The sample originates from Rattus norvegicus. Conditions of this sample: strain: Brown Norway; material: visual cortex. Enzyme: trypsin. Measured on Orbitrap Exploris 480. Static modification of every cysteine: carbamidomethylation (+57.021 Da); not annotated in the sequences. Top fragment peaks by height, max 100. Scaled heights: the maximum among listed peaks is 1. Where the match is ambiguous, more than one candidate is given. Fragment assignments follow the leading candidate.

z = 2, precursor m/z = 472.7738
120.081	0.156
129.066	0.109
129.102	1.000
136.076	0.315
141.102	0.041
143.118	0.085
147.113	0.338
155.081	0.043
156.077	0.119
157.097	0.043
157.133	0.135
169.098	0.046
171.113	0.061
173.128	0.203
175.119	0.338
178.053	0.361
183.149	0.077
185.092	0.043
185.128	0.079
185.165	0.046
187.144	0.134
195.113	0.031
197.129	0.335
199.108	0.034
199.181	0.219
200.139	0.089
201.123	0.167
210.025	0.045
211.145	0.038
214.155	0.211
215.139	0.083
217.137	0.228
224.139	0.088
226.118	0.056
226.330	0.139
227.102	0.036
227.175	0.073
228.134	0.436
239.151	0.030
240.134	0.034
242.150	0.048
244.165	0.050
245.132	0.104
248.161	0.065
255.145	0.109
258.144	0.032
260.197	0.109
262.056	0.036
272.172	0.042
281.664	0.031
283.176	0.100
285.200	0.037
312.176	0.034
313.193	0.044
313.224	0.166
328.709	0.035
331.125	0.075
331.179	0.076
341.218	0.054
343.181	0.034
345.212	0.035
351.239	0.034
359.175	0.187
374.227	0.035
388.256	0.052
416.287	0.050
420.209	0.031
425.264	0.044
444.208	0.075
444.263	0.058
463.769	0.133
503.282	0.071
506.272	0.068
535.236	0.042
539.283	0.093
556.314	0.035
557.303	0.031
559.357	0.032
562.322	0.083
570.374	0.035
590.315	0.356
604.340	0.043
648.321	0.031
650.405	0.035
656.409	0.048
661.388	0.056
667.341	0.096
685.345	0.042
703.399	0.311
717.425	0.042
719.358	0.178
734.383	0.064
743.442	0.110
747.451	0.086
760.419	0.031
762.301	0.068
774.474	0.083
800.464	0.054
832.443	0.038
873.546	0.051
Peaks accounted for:
- 147.113: y1
- 260.197: y2
- 388.256: y3
- 503.282: y4
- 590.315: y5
- 703.399: y6
- 242.150: b2
- 685.345: b6
- 129.102: y1-H2O
- 224.139: b2-H2O
- 539.283: b5-H2O
- 667.341: b6-H2O
- 214.155: a2
- 463.769: parent-H2O++
Candidate peptides:
* QILSDQLK (prob. 0.99)
Calculated monoisotopic mass: 943.5338 Da | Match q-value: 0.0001 | Protein match: Intersectin-1 (Itsn1, Q9WVE9) | Precursor neutral mass: 943.533 Da
Looks chimeric with: IIALDGDTK/2 at m/z 473.27, with b2 227.175, y2 248.161, y4 420.209, y5 535.236, y6 648.321, y7 719.358, y8 832.443